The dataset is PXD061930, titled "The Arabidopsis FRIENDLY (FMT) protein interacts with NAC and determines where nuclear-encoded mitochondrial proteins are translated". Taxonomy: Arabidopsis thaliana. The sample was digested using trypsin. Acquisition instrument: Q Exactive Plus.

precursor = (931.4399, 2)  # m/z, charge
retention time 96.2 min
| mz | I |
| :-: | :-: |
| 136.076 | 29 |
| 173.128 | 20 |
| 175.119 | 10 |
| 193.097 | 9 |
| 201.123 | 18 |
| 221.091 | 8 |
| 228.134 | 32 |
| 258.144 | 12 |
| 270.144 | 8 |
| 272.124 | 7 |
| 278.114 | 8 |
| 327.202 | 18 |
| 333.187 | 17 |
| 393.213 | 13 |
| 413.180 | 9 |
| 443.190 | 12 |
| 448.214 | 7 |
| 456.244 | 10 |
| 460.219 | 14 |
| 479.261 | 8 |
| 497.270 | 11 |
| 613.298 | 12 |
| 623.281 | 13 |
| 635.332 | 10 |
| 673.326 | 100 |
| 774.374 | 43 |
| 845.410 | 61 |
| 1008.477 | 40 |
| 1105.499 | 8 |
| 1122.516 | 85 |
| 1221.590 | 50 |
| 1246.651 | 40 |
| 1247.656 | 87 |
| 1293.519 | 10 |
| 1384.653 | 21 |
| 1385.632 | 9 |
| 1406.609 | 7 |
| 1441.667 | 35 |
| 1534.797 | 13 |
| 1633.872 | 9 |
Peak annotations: 175.119 = y(1) +R; 333.187 = y(3) +AS; 448.214 = y(4) +D; 673.326 = y(6) +PQ; 774.374 = y(7) +T; 845.410 = y(8) +A; 1008.477 = y(9) +Y; 1122.516 = y(10) +N; 1221.590 = y(11) +V; 1384.653 = y(12) +Y; 1441.667 = y(13) +G; 201.123 = b(2) +SL; 258.144 = b(3) +G; 1105.499 = y(10)-NH3; 460.219 = b(5)-H2O; 623.281 = b(6)-H2O; 173.128 = a(2); 193.097 = internal-GY-CO; 221.091 = internal-GY; 270.144 = internal-ATP; 278.114 = internal-NY; 136.076 = imm. Y
Proposed peptide: SLGYGYVNYATPQDASR
Match confidence: 99%
Close rivals: none close
Modified residues: none | Elemental formula: C82H120N22O28 | Precursor neutral mass: 1860.865 Da | Order taken from the database: S1-L2, P12-Q13, A15-S16